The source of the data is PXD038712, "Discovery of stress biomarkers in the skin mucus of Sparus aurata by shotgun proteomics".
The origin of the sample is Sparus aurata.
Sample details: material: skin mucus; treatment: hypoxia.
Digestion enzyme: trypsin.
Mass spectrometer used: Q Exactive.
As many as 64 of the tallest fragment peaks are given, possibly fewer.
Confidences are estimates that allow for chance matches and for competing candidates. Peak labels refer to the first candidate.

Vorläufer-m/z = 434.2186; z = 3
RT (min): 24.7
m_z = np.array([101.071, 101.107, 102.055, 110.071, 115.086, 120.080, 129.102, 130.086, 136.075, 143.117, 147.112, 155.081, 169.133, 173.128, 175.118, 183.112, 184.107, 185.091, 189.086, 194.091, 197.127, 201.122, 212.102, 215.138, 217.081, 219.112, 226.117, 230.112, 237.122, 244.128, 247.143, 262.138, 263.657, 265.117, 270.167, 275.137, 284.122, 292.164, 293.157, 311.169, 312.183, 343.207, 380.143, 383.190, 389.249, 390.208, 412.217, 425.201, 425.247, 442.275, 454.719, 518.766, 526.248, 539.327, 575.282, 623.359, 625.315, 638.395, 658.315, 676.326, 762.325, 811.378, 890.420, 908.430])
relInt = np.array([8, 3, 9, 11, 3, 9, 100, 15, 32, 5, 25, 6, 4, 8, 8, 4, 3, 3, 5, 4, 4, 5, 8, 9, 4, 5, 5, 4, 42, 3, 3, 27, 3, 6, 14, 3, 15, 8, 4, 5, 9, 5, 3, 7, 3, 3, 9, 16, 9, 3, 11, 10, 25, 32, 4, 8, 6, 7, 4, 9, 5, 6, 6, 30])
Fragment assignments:
* 147.112 = y1 +K
* 262.138 = y2 +D
* 425.201 = y3 +Y
* 526.248 = y4 +T
* 625.315 = y5 +V
* 811.378 = y7 +GE
* 908.430 = y8 +P
* 454.719 = y8 2+
* 518.766 = y9 2+ +K
* 265.117 = b2 +TY
* 676.326 = b6
* 129.102 = y1-H2O
* 130.086 = y1-NH3
* 244.128 = y2-H2O
* 890.420 = y8-H2O
* 658.315 = b6-H2O
* 237.122 = a2
* 155.081 = internal-PG
* 173.128 = internal-VT-CO
* 183.112 = internal-VT-H2O
* 201.122 = internal-VT
* 284.122 = internal-PGE
* 292.164 = internal-YK
* 380.143 = internal-TYD
* 383.190 = internal-PGEV
* 412.217 = internal-KPGE
* 101.107 = immonium K
* 102.055 = immonium E
* 136.075 = immonium Y
Rank 1: TYKPGEVTYDK (almost certain)
Formula: C59H89N13O20
Share of listed intensity explained: 67%
Cleavages seen: 8 of 10
Source protein: Fc gamma binding protein (FCGBP, A0A671TVG4)
Taxon: Sparus aurata